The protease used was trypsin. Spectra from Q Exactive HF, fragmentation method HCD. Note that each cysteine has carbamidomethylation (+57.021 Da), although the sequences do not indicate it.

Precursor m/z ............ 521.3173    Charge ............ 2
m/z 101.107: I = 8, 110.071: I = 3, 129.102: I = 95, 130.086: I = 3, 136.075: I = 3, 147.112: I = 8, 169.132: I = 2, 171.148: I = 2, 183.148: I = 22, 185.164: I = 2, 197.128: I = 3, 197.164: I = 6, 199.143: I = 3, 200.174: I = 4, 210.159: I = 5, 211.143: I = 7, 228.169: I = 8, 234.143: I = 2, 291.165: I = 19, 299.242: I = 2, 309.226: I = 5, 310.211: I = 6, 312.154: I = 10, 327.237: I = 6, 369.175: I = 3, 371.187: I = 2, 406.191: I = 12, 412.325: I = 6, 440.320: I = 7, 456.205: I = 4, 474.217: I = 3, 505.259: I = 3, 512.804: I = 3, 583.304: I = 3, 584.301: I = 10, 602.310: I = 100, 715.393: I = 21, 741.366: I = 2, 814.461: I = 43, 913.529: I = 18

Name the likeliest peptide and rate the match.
{"KVVIPVDGSK": 0.99}

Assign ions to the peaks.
{"a1+": 101.107, "y1-H2O+": 129.102, "y1-NH3+": 130.086, "y1+": 147.112, "int. PV-CO": 169.132, "int. VV-CO": 171.148, "int. PV": 197.128, "int. VV": 199.143, "a2+": 200.174, "b2-H2O+": 210.159, "b2-NH3+": 211.143, "b2+": 228.169, "y2+": 234.143, "y3+": 291.165, "a3+": 299.242, "b3-H2O+": 309.226, "b3-NH3+": 310.211, "int. PVD": 312.154, "b3+": 327.237, "int. PVDG": 369.175, "y4+": 406.191, "a4+": 412.325, "b4+": 440.320, "int. PVDGS": 456.205, "y5+": 505.259, "precursor-NH3++": 512.804, "y6-H2O+": 584.301, "y6+": 602.310, "y7+": 715.393, "y8+": 814.461, "y9+": 913.529}

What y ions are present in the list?
y1, y2, y3, y4, y5, y6, y7, y8 and y9.

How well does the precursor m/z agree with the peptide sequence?
Since the calculated m/z is 521.3188, the error works out to -2.8 ppm.

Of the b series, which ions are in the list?
b2, b3 and b4.

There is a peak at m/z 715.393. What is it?
The peak at m/z 715.393 is assigned to y7+, which represents the last 7 residues (IPVDGSK), charge 1+.